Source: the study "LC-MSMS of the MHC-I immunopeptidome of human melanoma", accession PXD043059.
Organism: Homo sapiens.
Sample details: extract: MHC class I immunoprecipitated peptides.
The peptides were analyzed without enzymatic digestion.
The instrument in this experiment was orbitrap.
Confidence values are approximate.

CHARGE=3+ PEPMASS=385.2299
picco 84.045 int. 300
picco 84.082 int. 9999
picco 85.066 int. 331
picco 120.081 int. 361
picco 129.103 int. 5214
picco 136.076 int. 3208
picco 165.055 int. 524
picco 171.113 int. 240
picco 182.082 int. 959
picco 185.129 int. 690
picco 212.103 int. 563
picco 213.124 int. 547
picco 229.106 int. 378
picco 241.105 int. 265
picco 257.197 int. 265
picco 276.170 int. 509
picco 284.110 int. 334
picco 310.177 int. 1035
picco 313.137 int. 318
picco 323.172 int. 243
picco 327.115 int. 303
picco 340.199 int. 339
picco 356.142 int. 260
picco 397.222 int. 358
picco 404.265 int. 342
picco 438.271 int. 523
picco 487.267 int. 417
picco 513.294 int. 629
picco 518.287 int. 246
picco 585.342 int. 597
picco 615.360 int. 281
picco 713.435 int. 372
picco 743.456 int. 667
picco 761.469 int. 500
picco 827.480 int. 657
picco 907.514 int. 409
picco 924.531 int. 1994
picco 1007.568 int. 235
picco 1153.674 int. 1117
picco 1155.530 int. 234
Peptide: KTPNKFKKY
How sure: almost certain, 99%
Molecular formula: C55H88N14O13
Calculated mass: 1152.6655 Da
Intensity explained: 69%
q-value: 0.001
Protein match: Histone RNA hairpin-binding protein (SLBP, Q14493)
Taxon: Homo sapiens
Order taken from the database: none
Assignments: imm K-17 (84.082), imm F (120.081), imm Y (136.076), y1 (182.082), b2-17 (213.124), b5-18(2+) (276.170), y2 (310.177), int(PNK) (340.199), int(KFK) (404.265), y3 (438.271), int(PNKF) (487.267), y8(2+) (513.294), y4 (585.342), int(PNKFK) (615.360), y5 (713.435), int(PNKFKK) (743.456), y6 (827.480), y7-17 (907.514), y7 (924.531), y8-18 (1007.568), precursor (1153.674)